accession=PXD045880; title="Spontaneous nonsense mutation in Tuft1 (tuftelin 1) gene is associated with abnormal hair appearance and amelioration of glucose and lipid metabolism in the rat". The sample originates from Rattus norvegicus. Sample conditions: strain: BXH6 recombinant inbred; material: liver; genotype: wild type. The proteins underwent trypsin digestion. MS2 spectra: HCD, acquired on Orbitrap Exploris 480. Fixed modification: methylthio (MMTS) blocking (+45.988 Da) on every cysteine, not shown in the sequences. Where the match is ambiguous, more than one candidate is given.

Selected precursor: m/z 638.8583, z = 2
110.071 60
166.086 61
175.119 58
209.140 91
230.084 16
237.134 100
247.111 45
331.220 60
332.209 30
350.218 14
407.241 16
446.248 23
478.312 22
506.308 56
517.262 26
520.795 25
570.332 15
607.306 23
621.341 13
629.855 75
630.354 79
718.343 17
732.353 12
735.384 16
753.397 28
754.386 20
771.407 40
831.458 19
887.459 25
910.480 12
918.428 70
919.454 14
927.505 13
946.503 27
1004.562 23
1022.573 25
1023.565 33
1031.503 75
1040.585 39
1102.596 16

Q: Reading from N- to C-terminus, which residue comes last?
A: Arginine, symbol R.

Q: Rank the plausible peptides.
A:
  HVLGVPLDDRR, 99%

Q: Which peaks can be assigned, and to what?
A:
ion	m/z
y1	175.119
y2	331.220
y3	446.248
y6	771.407
y8	927.505
y9	1040.585
y9^2	520.795
y10^2	570.332
b2	237.134
b3	350.218
b4	407.241
b5	506.308
b9	946.503
b10	1102.596
y6-H2O	753.397
y6-NH3	754.386
y8-NH3	910.480
y9-H2O	1022.573
y9-NH3	1023.565
b3-H2O	332.209
a2	209.140
a5	478.312
parent-H2O^2	629.855
parent-NH3^2	630.354
immonium H	110.071